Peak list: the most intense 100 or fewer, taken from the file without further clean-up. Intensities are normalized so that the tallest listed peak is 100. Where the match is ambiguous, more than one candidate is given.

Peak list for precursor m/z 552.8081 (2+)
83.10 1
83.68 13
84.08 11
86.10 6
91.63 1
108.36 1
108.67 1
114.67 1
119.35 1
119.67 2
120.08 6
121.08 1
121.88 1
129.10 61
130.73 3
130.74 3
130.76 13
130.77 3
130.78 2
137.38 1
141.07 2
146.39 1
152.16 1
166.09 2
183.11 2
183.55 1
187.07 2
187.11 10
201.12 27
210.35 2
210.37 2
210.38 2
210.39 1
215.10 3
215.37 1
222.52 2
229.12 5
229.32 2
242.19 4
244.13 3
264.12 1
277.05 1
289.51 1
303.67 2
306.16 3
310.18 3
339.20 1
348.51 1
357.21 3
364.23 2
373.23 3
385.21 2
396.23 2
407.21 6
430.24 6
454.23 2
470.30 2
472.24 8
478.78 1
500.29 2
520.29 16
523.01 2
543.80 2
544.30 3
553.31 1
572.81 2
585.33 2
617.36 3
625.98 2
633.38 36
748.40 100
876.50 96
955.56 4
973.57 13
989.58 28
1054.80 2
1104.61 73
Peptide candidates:
- DLKDLITRM (secure)
Modifications: none
Elemental formula: C47H85N13O15S
Calculated monoisotopic mass: 1103.6009 Da
Matched intensity: 69%
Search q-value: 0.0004
Protein match: Calcium/calmodulin-dependent protein kinase kinase 2 (CAMKK2, Q96RR4)
Position in protein: 418-426
Protein's organism: Homo sapiens
Observed mass: 1103.602 Da
What each peak is:
84.08 → imm(K-NH3)
86.10 → imm(L/I)
201.12 → a2
229.12 → b2
242.19 → LK internal
244.13 → KD internal
306.16 → y2
339.20 → b3-H2O
357.21 → b3
407.21 → y3
430.24 → y7-NH3++
454.23 → b4-H2O
470.30 → LKDL internal
472.24 → b4
520.29 → y4
543.80 → precursor-H2O++
544.30 → precursor-NH3++
585.33 → b5
633.38 → y5
748.40 → y6
876.50 → y7
955.56 → b8
989.58 → y8
1104.61 → precursor

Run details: The specimen is from Homo sapiens. Experimental condition: material: xenograft tumor from NSG mouse; clinical group: acute myeloid leukemia; extract: MHC class I peptides. Keep in mind that nobody digested this sample with a protease before measuring it. Spectra from Q Exactive HF.